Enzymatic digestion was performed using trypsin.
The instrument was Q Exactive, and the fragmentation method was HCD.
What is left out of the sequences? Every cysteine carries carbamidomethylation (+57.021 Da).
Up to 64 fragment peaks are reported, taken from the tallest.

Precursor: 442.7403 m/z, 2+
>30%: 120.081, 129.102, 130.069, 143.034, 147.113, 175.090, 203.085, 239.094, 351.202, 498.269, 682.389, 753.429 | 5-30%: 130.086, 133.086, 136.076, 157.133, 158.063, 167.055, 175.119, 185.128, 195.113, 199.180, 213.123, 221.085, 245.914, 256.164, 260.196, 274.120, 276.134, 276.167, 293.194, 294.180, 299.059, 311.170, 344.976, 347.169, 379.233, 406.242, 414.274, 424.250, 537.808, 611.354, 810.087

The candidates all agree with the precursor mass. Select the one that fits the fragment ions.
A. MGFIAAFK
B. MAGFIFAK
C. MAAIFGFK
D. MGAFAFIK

C, namely MAAIFGFK. Counting the matched b and y ions gives 3 for A, 4 for B, 9 for C and 3 for D.

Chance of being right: 0.99
Marked peaks: y1 +K at 147.113, y2 +F at 294.180, y3 +G at 351.202, y4 +F at 498.269, y5 +I at 611.354, y6 +A at 682.389, y7 +A at 753.429, b2 +MA at 203.085, b3 +A at 274.120, y1-H2O at 129.102, y1-NH3 at 130.086, y2-H2O at 276.167, a2 at 175.090, int(AI-CO) at 157.133, int(AI) at 185.128, int(AAI) at 256.164, F immonium at 120.081